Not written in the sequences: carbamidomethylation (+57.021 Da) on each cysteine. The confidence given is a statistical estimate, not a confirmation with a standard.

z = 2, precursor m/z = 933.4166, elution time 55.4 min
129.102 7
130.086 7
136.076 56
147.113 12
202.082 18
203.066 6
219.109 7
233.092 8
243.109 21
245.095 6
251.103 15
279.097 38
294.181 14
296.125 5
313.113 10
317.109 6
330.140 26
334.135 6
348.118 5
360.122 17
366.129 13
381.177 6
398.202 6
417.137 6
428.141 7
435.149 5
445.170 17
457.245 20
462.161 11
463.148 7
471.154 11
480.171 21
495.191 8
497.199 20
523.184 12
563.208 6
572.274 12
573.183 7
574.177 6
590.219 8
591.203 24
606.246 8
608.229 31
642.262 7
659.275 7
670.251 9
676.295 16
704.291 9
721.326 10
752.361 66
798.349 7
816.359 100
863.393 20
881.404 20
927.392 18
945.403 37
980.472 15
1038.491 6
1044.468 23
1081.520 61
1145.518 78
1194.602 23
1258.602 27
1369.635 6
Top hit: YDSNQITVEPM[Oxidation]DYFK, 99%
Formula: C83H120N18O29S
Calculated monoisotopic mass: 1864.8189 Da
Error: -0.2 ppm
Share of listed intensity explained: 82%
Bond coverage: 12 of 14
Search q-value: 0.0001
Residues whose order the peaks leave open: Y1-D2, P10-M11
Peak assignments: y6 (816.359); y9 (1145.518); y6-CH4SO (752.361); y9-CH4SO (1081.520); imm. Y (136.076); b2 (279.097); y7 (945.403); b5 (608.229); y10 (1258.602); internal SNQ (330.140); b5-NH3 (591.203); y10-CH4SO (1194.602); y8 (1044.468); b4 (480.171); internal NQ (243.109); y7-CH4SO (881.404); y3 (457.245); y7-H2O (927.392); internal SN (202.082); internal DSNQ (445.170); internal PM[Oxidation]D (360.122); a2 (251.103); y8-CH4SO (980.472); y2 (294.181); b3 (366.129); y4 (572.274); internal PM[Oxidation]DY (523.184); y1 (147.113); b4-H2O (462.161); b6-NH3 (704.291); internal PM[Oxidation]DYF (670.251); b5-H2O (590.219); b4-NH3 (463.148); y1-NH3 (130.086); y1-H2O (129.102); y6-H2O (798.349); internal PM[Oxidation] (245.095); internal DSN (317.109); y11-NH3 (1369.635); internal DS (203.066); b3-H2O (348.118)

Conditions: The sample: organism: Metallosphaera javensis; material: whole cells; treatment: none (host monoculture). The proteins were cleaved with trypsin. Mass spectrometer Orbitrap Exploris 480, fragmentation HCD.